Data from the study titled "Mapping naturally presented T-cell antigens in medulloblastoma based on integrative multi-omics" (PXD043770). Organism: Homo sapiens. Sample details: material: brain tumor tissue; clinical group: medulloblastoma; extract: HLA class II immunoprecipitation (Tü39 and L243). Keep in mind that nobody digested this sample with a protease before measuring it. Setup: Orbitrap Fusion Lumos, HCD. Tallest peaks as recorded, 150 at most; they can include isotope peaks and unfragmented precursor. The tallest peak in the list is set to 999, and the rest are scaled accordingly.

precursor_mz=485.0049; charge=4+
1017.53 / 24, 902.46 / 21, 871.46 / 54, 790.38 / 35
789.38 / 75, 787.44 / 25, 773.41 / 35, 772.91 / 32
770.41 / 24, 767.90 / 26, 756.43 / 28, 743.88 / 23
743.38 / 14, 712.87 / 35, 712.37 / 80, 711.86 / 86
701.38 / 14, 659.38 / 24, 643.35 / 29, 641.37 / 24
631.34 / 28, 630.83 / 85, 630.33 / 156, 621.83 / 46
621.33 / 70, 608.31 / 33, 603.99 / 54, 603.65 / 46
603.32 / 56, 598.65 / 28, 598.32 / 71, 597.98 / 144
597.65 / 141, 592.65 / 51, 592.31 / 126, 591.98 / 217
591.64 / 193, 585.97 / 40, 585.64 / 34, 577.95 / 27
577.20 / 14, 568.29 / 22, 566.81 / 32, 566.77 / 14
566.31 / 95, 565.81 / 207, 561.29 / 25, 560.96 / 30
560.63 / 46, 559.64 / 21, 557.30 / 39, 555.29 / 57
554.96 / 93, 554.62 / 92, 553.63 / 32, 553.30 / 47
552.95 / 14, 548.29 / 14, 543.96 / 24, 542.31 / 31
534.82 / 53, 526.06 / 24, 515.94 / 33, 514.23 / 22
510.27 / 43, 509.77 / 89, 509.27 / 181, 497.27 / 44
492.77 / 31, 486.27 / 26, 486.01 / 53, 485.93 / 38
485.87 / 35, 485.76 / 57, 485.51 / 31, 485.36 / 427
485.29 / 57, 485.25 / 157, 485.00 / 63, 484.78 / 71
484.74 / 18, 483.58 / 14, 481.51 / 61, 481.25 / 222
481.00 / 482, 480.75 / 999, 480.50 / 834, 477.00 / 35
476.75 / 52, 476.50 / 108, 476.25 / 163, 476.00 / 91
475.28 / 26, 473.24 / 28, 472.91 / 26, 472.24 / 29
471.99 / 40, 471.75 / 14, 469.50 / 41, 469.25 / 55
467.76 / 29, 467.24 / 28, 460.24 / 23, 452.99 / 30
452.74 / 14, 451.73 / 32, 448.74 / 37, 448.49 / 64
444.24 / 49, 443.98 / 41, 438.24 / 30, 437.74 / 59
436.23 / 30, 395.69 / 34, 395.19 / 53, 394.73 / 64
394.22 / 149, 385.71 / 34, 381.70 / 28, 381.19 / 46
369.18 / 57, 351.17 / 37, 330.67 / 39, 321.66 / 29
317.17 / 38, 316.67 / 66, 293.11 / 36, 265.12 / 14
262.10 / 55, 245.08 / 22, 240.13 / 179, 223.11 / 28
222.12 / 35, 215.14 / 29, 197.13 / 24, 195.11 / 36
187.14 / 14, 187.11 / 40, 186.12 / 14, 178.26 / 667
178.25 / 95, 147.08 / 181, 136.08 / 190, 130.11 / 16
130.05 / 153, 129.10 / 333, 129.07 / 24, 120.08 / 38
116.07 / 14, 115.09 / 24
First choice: EKEKYEITEQRKIDQ
ID confidence: confident, 99%
Mods: none; Molecular formula: C83H137N23O30; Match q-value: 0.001; From protein: Large ribosomal subunit protein eL6 (RPL6, Q02878); Protein's organism: Homo sapiens; Precursor neutral mass: 1935.990 Da; Order not fixed by the main ion series: E3-K4, T8-E9, R11-I13
What each peak is: y1 = 147.08; y2 = 262.10; y5 = 659.38; y6 = 787.44; y6++ = 394.22; y8 = 1017.53; y8++ = 509.27; y9++ = 565.81; y10++ = 630.33; y11++ = 711.86; y13+++ = 560.63; y14+++ = 603.32; b14+++ = 597.65; y1-H2O = 129.07; y1-NH3 = 130.05; y2-NH3 = 245.08; y5-H2O = 641.37; y6-NH3 = 770.41; y6-NH3++ = 385.71; y9-NH3++ = 557.30; y10-H2O++ = 621.33; b2-H2O = 240.13; b3-H2O = 369.18; b4-H2O = 497.27; b5-H2O++ = 330.67; b6-H2O = 789.38; b6-H2O++ = 395.19; b7-H2O = 902.46; b7-H2O++ = 451.73; b12-H2O++ = 772.91; precursor-H2O++++ = 480.50; precursor-NH3++++ = 480.75; precursor++++ = 485.00; IT-CO internal = 187.14; IT-H2O internal = 197.13; IT internal = 215.14; YE-CO internal = 265.12; YE internal = 293.11; EQRK internal = 542.31; immonium Y = 136.08; y6++ isotope = 394.73; b6-H2O++ isotope = 395.69; precursor-NH3++++ isotope = 481.00; precursor-NH3++++ 2nd isotope = 481.25; precursor-NH3++++ 3rd isotope = 481.51; y8++ isotope = 509.77; y8++ 2nd isotope = 510.27; y13+++ isotope = 560.96; y13+++ 2nd isotope = 561.29; y9++ isotope = 566.31; y9++ 2nd isotope = 566.81; b14+++ isotope = 597.98; b14+++ 2nd isotope = 598.32; b14+++ 3rd isotope = 598.65; y14+++ isotope = 603.65; y14+++ 2nd isotope = 603.99; y10-H2O++ isotope = 621.83; y10++ isotope = 630.83; y10++ 2nd isotope = 631.34; y11++ isotope = 712.37; y11++ 2nd isotope = 712.87; b12-H2O++ isotope = 773.41; b6-H2O isotope = 790.38